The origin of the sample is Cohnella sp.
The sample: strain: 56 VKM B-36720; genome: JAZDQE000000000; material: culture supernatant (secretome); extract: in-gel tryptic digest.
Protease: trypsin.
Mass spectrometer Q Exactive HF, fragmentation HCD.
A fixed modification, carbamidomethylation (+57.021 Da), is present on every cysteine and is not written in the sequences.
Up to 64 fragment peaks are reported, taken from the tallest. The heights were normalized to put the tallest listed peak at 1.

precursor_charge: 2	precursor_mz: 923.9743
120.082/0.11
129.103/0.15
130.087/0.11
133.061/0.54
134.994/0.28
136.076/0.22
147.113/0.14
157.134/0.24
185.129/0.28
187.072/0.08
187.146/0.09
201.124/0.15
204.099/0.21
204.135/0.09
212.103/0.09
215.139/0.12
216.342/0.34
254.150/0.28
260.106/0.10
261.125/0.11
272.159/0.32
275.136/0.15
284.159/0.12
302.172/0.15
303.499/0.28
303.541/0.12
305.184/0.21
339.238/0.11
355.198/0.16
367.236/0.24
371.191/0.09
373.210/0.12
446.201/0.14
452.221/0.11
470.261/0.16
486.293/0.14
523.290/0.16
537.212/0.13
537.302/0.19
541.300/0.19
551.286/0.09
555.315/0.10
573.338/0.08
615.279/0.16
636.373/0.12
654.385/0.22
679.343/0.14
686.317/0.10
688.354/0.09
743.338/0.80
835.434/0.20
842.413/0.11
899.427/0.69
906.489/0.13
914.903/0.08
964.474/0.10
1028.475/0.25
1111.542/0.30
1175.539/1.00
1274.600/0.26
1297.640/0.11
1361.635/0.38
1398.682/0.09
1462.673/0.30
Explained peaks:
| m/z | ion |
|---|---|
| 147.113 | y1 |
| 204.135 | y2 |
| 305.184 | y3 |
| 452.221 | y4 |
| 615.279 | y5 |
| 686.317 | y6 |
| 743.338 | y7 |
| 842.413 | y8 |
| 899.427 | y9 |
| 1028.475 | y10 |
| 1175.539 | y11 |
| 1274.600 | y12 |
| 1361.635 | y13 |
| 1462.673 | y14 |
| 185.129 | b2 |
| 272.159 | b3 |
| 486.293 | b5 |
| 129.103 | y1-18 |
| 130.087 | y1-17 |
| 679.343 | y7-64 |
| 835.434 | y9-64 |
| 964.474 | y10-64 |
| 1111.542 | y11-64 |
| 1297.640 | y13-64 |
| 1398.682 | y14-64 |
| 254.150 | b3-18 |
| 367.236 | b4-18 |
| 555.315 | b6-18 |
| 654.385 | b7-18 |
| 157.134 | a2 |
| 187.072 | int. EG |
| 187.146 | int. LT-28 |
| 201.124 | int. IS |
| 215.139 | int. LT |
| 284.159 | int. SLT-18 |
| 302.172 | int. SLT |
| 120.082 | imm. F |
| 136.076 | imm. Y |
Best match: AISLTSVFEGVGAYM[Oxidation]TGK
Assignment confidence: 0.90
Modifications: oxidation on M15
Chemical formula: C82H131N19O27S
Calculated mass: 1845.9183 Da
Mass error: +8.5 ppm
Explained intensity: 67%
Backbone bonds with an ion: 16 of 17
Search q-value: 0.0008
Neutral mass: 1845.934 Da